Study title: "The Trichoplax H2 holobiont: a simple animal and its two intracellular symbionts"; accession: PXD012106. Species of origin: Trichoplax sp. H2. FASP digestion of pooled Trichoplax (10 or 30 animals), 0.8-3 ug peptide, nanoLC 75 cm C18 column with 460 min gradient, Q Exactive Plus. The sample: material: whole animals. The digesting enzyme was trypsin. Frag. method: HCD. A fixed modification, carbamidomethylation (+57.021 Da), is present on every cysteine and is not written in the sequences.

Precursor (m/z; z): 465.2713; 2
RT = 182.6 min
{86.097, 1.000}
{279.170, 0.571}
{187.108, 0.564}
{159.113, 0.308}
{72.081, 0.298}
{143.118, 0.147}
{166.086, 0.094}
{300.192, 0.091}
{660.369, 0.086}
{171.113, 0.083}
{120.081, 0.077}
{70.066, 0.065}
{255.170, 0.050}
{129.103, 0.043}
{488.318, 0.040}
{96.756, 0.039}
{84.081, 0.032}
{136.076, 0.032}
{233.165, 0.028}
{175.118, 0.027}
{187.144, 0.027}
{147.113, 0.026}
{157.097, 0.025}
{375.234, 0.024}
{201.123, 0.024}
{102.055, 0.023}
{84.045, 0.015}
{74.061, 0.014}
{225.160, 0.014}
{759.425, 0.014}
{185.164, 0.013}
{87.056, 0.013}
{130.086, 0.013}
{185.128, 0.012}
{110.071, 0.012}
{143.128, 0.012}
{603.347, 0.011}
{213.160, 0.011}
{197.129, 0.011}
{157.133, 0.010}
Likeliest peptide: GLVGDIISR
Conf.: 90%
Modifications: none; Theoretical neutral mass: 928.5342 Da; Cleavages seen: 6 of 8; Measured neutral mass: 928.528 Da; Residues the ladder does not order: G1-L2, I7-S8
Peaks accounted for: 86.097: L/I immonium; 72.081: V immonium; 143.118: a2; 660.369: y6; 171.113: b2; 129.103: internal VG-CO; 488.318: y4; 175.118: y1; 157.097: internal VG; 375.234: y3; 201.123: internal IS; 759.425: y7; 185.164: internal LV-CO; 603.347: y5; 213.160: internal LV